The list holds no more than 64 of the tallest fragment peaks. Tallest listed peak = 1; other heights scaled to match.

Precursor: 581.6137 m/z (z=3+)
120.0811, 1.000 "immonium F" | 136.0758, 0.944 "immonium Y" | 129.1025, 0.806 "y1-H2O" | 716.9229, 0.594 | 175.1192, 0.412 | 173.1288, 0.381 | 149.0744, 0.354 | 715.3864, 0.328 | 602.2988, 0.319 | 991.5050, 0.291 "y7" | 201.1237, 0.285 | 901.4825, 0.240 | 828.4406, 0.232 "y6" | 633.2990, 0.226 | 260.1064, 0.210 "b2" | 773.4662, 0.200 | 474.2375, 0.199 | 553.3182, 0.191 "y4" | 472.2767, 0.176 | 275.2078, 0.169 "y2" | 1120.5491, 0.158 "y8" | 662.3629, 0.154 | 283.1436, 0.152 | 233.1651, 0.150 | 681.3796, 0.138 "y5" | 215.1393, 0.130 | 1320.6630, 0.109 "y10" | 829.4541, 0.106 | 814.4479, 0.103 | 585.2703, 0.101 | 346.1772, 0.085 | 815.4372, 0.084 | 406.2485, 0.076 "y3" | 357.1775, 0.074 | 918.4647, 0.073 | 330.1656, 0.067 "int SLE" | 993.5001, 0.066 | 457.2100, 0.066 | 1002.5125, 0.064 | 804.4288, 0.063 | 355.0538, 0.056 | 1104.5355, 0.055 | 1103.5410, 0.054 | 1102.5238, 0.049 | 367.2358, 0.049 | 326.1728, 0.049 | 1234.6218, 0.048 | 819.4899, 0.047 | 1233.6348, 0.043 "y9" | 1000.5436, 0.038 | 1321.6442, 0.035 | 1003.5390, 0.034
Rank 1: MQYSLEYFQFMKK (0.99)
Modified residues: none; Molecular formula: C82H119N17O21S2; Theoretical neutral mass: 1741.8208 Da; Precursor mass error: -0.9 ppm; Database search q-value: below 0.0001; Source protein: Ubiquitin carboxyl-terminal hydrolase 9X (Usp9x, P70398); Species: Mus musculus; Neutral mass: 1741.819 Da; Residues the ladder does not order: M1-Q2
Likely co-fragmented peptide: LASIVEQVSVLQNQGR, 3+, precursor 580.99. Ions: y1 175.1192, y5 602.2988, y6 715.3864, y7 814.4479, y8 901.4825

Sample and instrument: Source organism: Mus musculus. Sample conditions: material: nuclear extract; extract: GFP-trap immunoprecipitate. For digestion, trypsin was used. The instrument in this experiment was Q Exactive HF-X; ions were fragmented by HCD.